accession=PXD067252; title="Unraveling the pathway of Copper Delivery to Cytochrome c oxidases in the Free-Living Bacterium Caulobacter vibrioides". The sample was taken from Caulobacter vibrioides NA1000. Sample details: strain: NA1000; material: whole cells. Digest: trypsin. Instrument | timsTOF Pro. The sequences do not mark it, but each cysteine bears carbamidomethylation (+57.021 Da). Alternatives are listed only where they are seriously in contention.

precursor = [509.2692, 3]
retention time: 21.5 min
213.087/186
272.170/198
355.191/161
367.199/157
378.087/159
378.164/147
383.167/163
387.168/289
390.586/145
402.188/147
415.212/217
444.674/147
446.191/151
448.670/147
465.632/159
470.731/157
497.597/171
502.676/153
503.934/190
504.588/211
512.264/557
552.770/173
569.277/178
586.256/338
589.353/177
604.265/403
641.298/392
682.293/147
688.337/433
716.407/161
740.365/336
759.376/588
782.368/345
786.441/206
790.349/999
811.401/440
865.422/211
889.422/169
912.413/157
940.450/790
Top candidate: AKTATLEAVEHAER, probability 0.90
Modified residues: none
Elemental formula: C64H108N20O23
Precursor mass error: -2.5 ppm
Explained intensity: 30%
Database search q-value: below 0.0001
Source protein: DUF883 domain-containing protein (CCNA_03674, A0A0H3CC69)
Position in protein: 14-27
Measured neutral mass: 1524.786 Da
Labelled peaks: 355.191 (b4-NH3) | 470.731 (y8^2) | 512.264 (y4) | 569.277 (y10-NH3^2) | 641.298 (y5) | 740.365 (y6) | 786.441 (b8) | 811.401 (y7) | 940.450 (y8)